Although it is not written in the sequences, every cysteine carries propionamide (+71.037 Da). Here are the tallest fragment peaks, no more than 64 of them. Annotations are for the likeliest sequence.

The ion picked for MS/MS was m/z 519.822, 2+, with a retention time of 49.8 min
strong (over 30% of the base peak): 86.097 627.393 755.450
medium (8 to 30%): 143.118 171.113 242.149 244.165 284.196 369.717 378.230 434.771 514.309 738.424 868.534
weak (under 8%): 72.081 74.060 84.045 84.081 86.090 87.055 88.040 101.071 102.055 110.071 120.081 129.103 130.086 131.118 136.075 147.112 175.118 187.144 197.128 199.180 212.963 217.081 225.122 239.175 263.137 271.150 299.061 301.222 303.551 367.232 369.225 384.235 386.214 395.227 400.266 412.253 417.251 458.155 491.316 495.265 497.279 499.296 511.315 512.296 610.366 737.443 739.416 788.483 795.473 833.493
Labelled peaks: y(1) +K = 147.112 | y(2) +P = 244.165 | y(3) +R = 400.266 | y(4) +N = 514.309 | y(5) +L = 627.393 | y(6) +Q = 755.450 | y(6)^2+ = 378.230 | y(7) +I = 868.534 | y(7)^2+ = 434.771 | y(8)^2+ +L = 491.316 | b(2) +GL = 171.113 | b(3) +I = 284.196 | b(4) +Q = 412.253 | y(1)-H2O = 129.103 | y(1)-NH3 = 130.086 | y(4)-NH3 = 497.279 | y(5)-NH3 = 610.366 | y(6)-NH3 = 738.424 | y(6)-NH3^2+ = 369.717 | b(4)-NH3 = 395.227 | a(2) = 143.118 | p-NH3^2+ = 511.315 | IQ internal = 242.149 | NR internal = 271.150 | LNR internal = 384.235 | QLNR internal = 512.296 | immonium Q-NH3 = 84.045 | immonium K-NH3 = 84.081 | immonium L/I = 86.097 | immonium N = 87.055 | immonium Q = 101.071
Potential peptides:
#1 GLIQLNRPK [0.99]
Modified residues: none
Explained intensity: 79%
Bond coverage: 8 of 8
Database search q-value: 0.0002
Precursor neutral mass: 1037.629 Da
Peptide ends: one end was not made by the enzyme

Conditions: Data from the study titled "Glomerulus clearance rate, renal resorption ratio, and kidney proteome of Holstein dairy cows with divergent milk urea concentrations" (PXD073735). The sample is from Bos taurus. Recorded for this sample: strain: German Holstein; material: kidney cortex and medulla; medium: total mixed ration, 15% crude protein. Proteins were digested with trypsin. Which instrument? Q Exactive HF.